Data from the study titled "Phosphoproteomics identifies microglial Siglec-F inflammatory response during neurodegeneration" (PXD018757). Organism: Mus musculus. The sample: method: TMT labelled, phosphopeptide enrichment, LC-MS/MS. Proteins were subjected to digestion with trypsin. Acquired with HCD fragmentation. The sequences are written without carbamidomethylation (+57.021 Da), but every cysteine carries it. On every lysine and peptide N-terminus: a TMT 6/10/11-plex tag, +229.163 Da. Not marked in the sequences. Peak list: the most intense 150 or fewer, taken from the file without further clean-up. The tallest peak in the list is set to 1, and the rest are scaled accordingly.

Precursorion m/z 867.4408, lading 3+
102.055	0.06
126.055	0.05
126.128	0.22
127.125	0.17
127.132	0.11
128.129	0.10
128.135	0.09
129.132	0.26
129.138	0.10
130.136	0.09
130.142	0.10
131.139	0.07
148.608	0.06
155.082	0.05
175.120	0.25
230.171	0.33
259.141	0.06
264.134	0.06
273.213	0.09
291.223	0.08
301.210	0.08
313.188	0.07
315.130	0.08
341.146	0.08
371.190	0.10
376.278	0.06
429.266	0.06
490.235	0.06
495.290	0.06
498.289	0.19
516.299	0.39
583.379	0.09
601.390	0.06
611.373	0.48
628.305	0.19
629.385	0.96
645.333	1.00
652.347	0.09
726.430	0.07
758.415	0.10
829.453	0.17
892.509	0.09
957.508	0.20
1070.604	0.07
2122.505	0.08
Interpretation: AQSLPPS(ph)PENAELQAIPGSQTR
P(correct): 0.99
Modifications: phosphorylation on S7; Calculated mass: 2599.2846 Da; Error: +6.1 ppm; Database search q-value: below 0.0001; Source protein: Metal transporter CNNM3 (Cnnm3, Q32NY4); Organism: Mus musculus; Residues whose order the peaks leave open: P6-E12, P17-T21
Annotation:
102.055 immonium E
126.128 reporter
127.125 reporter
127.132 reporter
128.129 reporter
128.135 reporter
129.132 reporter
129.138 reporter
130.136 reporter
130.142 reporter
131.139 reporter
155.082 internal PG
175.120 y1
230.171 cleaved tag
259.141 y2-NH3
273.213 a1
301.210 b1
313.188 internal LQA
315.130 internal ENA
341.146 internal PEN
371.190 internal ELQ
429.266 b2
498.289 b3-H2O
516.299 b3
601.390 a4
611.373 b4-H2O
628.305 y6-NH3
629.385 b4
645.333 y6
726.430 b5
758.415 y7
829.453 y8
892.509 b7-H3PO4
957.508 y9
1070.604 y10